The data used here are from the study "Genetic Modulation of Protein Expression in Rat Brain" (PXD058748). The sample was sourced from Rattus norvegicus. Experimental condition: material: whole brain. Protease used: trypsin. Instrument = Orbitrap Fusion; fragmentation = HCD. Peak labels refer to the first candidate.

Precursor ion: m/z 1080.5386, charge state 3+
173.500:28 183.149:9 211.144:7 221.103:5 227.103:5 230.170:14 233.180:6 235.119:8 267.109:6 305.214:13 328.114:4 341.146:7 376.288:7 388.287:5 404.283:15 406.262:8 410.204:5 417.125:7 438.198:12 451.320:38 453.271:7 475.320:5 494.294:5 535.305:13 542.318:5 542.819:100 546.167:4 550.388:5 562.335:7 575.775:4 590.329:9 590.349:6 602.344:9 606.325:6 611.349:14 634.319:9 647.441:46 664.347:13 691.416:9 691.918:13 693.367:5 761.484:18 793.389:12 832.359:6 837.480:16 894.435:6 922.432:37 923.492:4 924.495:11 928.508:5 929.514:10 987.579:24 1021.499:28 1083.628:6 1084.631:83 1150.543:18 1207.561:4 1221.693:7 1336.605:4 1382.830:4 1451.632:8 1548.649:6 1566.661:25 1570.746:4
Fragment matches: 451.320 (y1) | 550.388 (y2) | 647.441 (y3) | 761.484 (y4) | 987.579 (y6) | 494.294 (y6^2) | 1084.631 (y7) | 542.819 (y7^2) | 1221.693 (y8) | 611.349 (y8^2) | 837.480 (y12^2) | 406.262 (b1) | 535.305 (b2) | 664.347 (b3) | 793.389 (b4) | 922.432 (b5) | 1021.499 (b6) | 1150.543 (b7) | 1207.561 (b8) | 1336.605 (b9) | 1451.632 (b10) | 1566.661 (b11) | 602.344 (y8-H2O^2) | 1548.649 (b11-H2O) | 894.435 (a5) | 183.149 (int. PI-CO) | 211.144 (int. PI) | 227.103 (int. PE) | 235.119 (int. HP) | 267.109 (int. EH) | 328.114 (int. DDP) | 341.146 (int. PEN) | 417.125 (int. GEDD) | 438.198 (int. PPEN) | 453.271 (int. PILE) | 590.329 (int. PILEH) | 634.319 (int. PPENPV) | 305.214 (whole tag)
Likeliest peptide: [TMTpro]-TEEEEVEGEDDPILEHPPENPVK[TMTpro] (confidence 0.99)
Mods: a TMTpro tag on the N-terminus and a TMTpro tag on K23 | Precursor error: -2.3 ppm | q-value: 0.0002 | From protein: Protein IMPACT (Impact, Q5GFD9) | Residues: 130-152 | Neutral mass: 3238.594 Da